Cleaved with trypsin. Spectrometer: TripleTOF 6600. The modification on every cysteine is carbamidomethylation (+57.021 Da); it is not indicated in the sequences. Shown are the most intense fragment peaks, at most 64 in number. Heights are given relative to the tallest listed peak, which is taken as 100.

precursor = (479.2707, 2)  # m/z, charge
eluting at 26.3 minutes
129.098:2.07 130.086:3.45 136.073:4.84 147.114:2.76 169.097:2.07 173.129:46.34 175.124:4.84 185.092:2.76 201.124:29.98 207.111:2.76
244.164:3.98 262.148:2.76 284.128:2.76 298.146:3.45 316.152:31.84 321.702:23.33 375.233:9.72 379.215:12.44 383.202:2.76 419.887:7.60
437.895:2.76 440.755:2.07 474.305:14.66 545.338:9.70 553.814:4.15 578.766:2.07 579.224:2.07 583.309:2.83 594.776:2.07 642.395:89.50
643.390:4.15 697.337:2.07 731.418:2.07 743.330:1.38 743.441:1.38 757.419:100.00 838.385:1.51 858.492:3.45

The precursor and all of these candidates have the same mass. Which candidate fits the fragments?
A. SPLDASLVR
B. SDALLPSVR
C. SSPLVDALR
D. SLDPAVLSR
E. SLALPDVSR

Which one? D, SLDPAVLSR. Totals of matched b and y ions: 3 for A, 0 for B, 0 for C, 11 for D and 4 for E.

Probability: 0.99
Assigned peaks:
757.419 → y7
642.395 → y6
173.129 → a2
316.152 → b3
201.124 → b2
321.702 → y6++
474.305 → y4
379.215 → y7++
375.233 → y3
545.338 → y5
583.309 → b6
262.148 → y2
169.097 → int. PA